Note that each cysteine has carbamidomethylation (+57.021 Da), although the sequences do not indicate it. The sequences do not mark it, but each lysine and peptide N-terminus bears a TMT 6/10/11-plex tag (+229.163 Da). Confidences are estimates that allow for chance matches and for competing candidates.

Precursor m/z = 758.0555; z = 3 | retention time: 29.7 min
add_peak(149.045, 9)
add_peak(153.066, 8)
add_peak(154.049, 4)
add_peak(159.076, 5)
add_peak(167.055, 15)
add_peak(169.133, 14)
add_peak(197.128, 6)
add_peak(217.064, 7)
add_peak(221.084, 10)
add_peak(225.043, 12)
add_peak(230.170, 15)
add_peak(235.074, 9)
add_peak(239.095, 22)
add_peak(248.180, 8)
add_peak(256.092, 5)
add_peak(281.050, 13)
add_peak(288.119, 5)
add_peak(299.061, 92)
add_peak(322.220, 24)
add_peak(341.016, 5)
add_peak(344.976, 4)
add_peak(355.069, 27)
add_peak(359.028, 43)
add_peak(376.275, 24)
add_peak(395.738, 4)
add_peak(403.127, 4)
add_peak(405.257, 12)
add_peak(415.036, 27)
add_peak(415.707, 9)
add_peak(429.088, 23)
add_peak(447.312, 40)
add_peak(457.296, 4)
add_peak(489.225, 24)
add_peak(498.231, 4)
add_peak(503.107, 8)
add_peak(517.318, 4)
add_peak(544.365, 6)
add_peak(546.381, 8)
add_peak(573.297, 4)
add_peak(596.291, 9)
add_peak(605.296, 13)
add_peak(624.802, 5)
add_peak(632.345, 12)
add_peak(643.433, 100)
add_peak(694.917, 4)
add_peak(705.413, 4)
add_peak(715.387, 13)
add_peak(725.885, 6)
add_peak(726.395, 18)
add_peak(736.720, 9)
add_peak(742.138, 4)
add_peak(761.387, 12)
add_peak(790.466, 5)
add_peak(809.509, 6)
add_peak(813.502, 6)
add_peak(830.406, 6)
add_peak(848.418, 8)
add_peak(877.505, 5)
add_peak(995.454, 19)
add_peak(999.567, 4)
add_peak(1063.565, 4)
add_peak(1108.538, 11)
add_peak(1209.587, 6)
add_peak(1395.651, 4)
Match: SSLDESM(ox)LTGESM(ox)PVAK
Confidence: almost certain, 99%
Modifications: oxidation on M7 and oxidation on M13 | Monoisotopic mass: 2271.1380 Da | Precursor mass error: +2.9 ppm | Bonds covered: 13 of 16 | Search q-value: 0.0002
Labelled peaks:
  643.433 y4
  447.312 y2
  322.220 y4++
  376.275 y1
  995.454 b7
  230.170 tag ion
  761.387 b5
  632.345 b4
  1108.538 b8
  736.720 prec-CH4SO+++
  546.381 y3
  848.418 b6
  813.502 y6-CH4SO
  1209.587 b9
  830.406 b6-H2O
  877.505 y6
  288.119 int(TGE)
  790.466 y5
  1395.651 b11
  999.567 y8-CH4SO
  1063.565 y8
  395.738 y5++
  517.318 b3

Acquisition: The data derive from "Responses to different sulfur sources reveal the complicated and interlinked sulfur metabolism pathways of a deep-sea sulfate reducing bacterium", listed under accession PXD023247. This sample is of Oceanidesulfovibrio marinus origin. Peptides were generated by digestion with trypsin. Which instrument and fragmentation? Q Exactive Plus and HCD.